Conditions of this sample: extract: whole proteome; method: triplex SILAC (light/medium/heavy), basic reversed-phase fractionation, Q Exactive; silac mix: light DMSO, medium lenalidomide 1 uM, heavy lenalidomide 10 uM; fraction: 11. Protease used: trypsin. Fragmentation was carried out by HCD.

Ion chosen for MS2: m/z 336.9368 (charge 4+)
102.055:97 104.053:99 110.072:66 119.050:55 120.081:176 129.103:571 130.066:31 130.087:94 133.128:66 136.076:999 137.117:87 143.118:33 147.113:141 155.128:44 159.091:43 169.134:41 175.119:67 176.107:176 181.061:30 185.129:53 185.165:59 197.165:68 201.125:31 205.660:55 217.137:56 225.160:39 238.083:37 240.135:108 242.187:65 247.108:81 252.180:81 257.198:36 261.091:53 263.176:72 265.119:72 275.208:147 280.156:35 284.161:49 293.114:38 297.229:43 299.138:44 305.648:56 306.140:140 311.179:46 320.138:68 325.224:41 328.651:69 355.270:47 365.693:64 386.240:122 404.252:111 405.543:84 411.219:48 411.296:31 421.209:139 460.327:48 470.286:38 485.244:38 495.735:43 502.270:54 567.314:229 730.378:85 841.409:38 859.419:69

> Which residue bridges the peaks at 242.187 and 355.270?
gap=113.083; residue=leucine or isoleucine (L/I); residue mass=113.084

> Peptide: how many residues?
Residue count: 10.

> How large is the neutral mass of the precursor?
A neutral mass of 1343.718 Da follows from (m/z − 1.00728) × 4.

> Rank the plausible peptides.
LKIMEYYEKK
Confidence in the match: 99%

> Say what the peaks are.
imm. E at 102.06, imm. M at 104.05, y1-18 at 129.10, y1-17 at 130.09, imm. Y at 136.08, y1 at 147.11, b3-18^2+ at 169.13, b2-17 at 225.16, b2 at 242.19, y2-18 at 257.20, internal ME at 261.09, internal EY-28 at 265.12, y2 at 275.21, y4^2+ at 284.16, internal EY at 293.11, b3 at 355.27, y5^2+ at 365.69, y3-18 at 386.24, y3 at 404.25, y9^3+ at 411.22, y6-18^2+ at 421.21, y7^2+ at 495.74, internal KIME at 502.27, y4 at 567.31, y5 at 730.38, y6-18 at 841.41, y6 at 859.42